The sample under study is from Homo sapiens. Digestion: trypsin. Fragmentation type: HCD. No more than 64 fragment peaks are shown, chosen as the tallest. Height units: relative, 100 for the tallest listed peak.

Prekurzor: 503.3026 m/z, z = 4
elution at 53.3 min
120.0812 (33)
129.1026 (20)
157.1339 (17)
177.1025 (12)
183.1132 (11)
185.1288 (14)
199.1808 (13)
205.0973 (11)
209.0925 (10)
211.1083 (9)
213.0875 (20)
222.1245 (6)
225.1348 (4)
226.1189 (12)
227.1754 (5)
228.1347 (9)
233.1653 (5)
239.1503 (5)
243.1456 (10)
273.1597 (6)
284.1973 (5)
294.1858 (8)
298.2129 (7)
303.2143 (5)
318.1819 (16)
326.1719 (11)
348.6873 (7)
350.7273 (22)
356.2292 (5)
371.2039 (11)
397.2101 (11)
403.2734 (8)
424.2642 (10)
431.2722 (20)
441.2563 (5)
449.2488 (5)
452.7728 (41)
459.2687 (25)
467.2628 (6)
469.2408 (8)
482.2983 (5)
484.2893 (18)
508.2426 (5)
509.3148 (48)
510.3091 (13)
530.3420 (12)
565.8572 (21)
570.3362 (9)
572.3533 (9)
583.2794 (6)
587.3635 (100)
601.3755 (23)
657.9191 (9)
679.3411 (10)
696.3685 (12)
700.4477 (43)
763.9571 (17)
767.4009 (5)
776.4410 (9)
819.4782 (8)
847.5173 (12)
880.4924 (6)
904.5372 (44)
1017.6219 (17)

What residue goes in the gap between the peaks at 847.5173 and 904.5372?
For a gap of 57.0199, the match is glycine (G), with residue mass 57.0215.

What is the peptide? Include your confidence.
- LNKQPDIALLGFLGVQRK [99%]

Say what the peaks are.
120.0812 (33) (F immonium)
129.1026 (20) (y1-H2O)
157.1339 (17) (internal IA-CO)
177.1025 (12) (internal GF-CO)
183.1132 (11) (?)
185.1288 (14) (internal IA)
199.1808 (13) (internal LL-CO)
205.0973 (11) (internal GF)
209.0925 (10) (?)
211.1083 (9) (b2-NH3)
213.0875 (20) (internal PD)
222.1245 (6) (?)
225.1348 (4) (?)
226.1189 (12) (internal QP)
227.1754 (5) (internal LL)
228.1347 (9) (b2)
233.1653 (5) (?)
239.1503 (5) (?)
243.1456 (10) (internal NK)
273.1597 (6) (?)
284.1973 (5) (internal LLG)
294.1858 (8) (y5(2+))
298.2129 (7) (internal IAL)
303.2143 (5) (y2)
318.1819 (16) (internal LGF)
326.1719 (11) (internal PDI)
348.6873 (7) (b6(2+))
350.7273 (22) (y6(2+))
356.2292 (5) (b3)
371.2039 (11) (internal NKQ)
397.2101 (11) (internal PDIA)
403.2734 (8) (?)
424.2642 (10) (y7(2+))
431.2722 (20) (y3)
441.2563 (5) (internal GVQR)
449.2488 (5) (?)
452.7728 (41) (y8(2+))
459.2687 (25) (?)
467.2628 (6) (b4-NH3)
469.2408 (8) (internal KQPD)
482.2983 (5) (?)
484.2893 (18) (b4)
508.2426 (5) (?)
509.3148 (48) (y9(2+))
510.3091 (13) (?)
530.3420 (12) (y4)
565.8572 (21) (y10(2+))
570.3362 (9) (y5-NH3)
572.3533 (9) (?)
583.2794 (6) (?)
587.3635 (100) (y5)
601.3755 (23) (y11(2+))
657.9191 (9) (y12(2+))
679.3411 (10) (b6-NH3)
696.3685 (12) (b6)
700.4477 (43) (y6)
763.9571 (17) (y14(2+))
767.4009 (5) (?)
776.4410 (9) (?)
819.4782 (8) (y15-NH3(2+))
847.5173 (12) (y7)
880.4924 (6) (b8)
904.5372 (44) (y8)
1017.6219 (17) (y9)

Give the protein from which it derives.
Alsin (ALS2, Q96Q42), residues 1511 to 1528.

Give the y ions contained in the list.
y2, y3, y4, y5, y6, y7, y8, y9, y10, y11, y12 and y14.

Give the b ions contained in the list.
b2, b3, b4, b6 and b8.